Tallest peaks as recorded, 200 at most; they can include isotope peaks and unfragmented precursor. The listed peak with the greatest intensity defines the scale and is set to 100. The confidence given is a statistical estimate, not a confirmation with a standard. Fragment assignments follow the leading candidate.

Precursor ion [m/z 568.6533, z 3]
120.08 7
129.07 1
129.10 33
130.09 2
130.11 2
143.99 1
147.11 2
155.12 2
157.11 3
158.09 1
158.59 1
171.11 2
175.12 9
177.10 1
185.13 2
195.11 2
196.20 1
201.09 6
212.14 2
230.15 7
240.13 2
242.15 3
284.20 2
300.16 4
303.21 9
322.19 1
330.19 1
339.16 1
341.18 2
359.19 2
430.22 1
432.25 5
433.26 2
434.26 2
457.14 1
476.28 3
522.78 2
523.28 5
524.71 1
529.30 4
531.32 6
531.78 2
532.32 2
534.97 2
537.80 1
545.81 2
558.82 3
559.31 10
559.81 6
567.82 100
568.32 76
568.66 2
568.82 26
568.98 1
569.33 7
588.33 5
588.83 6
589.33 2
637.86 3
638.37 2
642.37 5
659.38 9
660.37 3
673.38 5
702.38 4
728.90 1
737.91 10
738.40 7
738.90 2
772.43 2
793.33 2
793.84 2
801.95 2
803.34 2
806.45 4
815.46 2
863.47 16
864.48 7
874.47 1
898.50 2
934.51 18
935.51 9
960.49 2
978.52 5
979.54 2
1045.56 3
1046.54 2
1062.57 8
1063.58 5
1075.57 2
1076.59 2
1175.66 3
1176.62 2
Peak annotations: 175.12 y(1) | 303.21 y(2) | 432.25 y(3) | 531.32 y(4) | 659.38 y(5) | 806.45 y(6) | 863.47 y(7) | 934.51 y(8) | 1062.57 y(9) | 531.78 y(9) 2+ | 1175.66 y(10) | 588.33 y(10) 2+ | 637.86 y(11) 2+ | 673.38 y(12) 2+ | 737.91 y(13) 2+ | 801.95 y(14) 2+ | 534.97 y(14) 3+ | 230.15 b(2) | 359.19 b(3) | 430.22 b(4) | 529.30 b(5) | 642.37 b(6) | 898.50 b(9) | 1045.56 b(10) | 523.28 b(10) 2+ | 157.11 y(1)-H2O | 158.09 y(1)-NH3 | 522.78 y(9)-H2O 2+ | 728.90 y(13)-H2O 2+ | 212.14 b(2)-H2O | 341.18 b(3)-H2O | 129.07 internal AG | 171.11 internal AV | 201.09 internal EA | 242.15 internal LQ | 284.20 internal AVL | 300.16 internal EAV | 120.08 immonium F | 433.26 y(3) M+1 | 588.83 y(10) 2+ M+1 | 589.33 y(10) 2+ M+2 | 638.37 y(11) 2+ M+1 | 660.37 y(5) M+1 | 864.48 y(7) M+1 | 935.51 y(8) M+1 | 1063.58 y(9) M+1
ID: TKEAVLQAGFQVEKR (confidence 0.99)
Modified residues: none
Monoisotopic mass: 1702.9366 Da
Explained intensity: 39%
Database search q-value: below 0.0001
Organism: Bacillus atrophaeus

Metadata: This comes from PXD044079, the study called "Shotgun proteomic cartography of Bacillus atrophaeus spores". This one is from Bacillus atrophaeus ATCC 9372. Experimental condition: strain: ATCC 9372; material: spores; extract: SDS-PAGE single band, trypsin digest. Peptides were produced with trypsin as the protease. Acquired on Q Exactive HF.